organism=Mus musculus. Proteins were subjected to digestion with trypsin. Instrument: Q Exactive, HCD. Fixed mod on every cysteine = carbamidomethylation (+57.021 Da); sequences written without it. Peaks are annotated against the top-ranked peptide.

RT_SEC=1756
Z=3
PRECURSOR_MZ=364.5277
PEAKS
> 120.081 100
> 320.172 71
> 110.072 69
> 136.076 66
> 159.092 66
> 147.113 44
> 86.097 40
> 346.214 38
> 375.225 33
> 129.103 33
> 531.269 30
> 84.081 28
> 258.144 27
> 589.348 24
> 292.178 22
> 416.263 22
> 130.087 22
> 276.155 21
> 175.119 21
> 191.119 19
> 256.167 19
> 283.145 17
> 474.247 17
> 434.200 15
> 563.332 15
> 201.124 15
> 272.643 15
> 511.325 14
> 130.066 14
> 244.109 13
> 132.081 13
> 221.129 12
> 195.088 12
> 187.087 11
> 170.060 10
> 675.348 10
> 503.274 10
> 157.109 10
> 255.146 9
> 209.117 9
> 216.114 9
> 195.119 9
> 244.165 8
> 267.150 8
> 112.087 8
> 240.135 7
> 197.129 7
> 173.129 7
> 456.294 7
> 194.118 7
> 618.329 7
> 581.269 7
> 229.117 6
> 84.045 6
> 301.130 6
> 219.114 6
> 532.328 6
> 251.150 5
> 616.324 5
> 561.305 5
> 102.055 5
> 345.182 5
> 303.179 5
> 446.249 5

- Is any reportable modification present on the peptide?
  No, none to report.

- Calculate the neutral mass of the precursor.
  M = (m/z − 1.00728) × 3 = 1090.561 Da.

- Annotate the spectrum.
  - b2, 320.172
- immonium Y, 136.076
- immonium W, 159.092
- y1, 147.113
- y3, 375.225
- y1-H2O, 129.103
- b5, 531.269
- immonium K-NH3, 84.081
- y2-H2O, 258.144
- a2, 292.178
- y1-NH3, 130.087
- y2, 276.155
- b4, 474.247
- int(VE-CO), 201.124
- y4-NH3^2, 272.643
- int(GW), 244.109
- y6, 675.348
- a5, 503.274
- b3^2, 209.117
- int(GW-CO), 216.114
- immonium R-NH3, 112.087
- y5, 618.329
- int(VE), 229.117
- immonium E-H2O, 84.045
- int(GGW), 301.130
- y4, 561.305
- immonium E, 102.055
- a4, 446.249

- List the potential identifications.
  1. RYPGGWVEK (prob. 0.99)

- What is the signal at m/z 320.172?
  The ion at m/z 320.172 is b2, corresponding to the first 2 residues (RY), charge 1+.

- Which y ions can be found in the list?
  y1, y2, y3, y4, y5 and y6.

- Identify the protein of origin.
  Sodium/potassium-transporting ATPase subunit alpha-2 (Atp1a2, Q6PIE5), residues 1008 to 1016.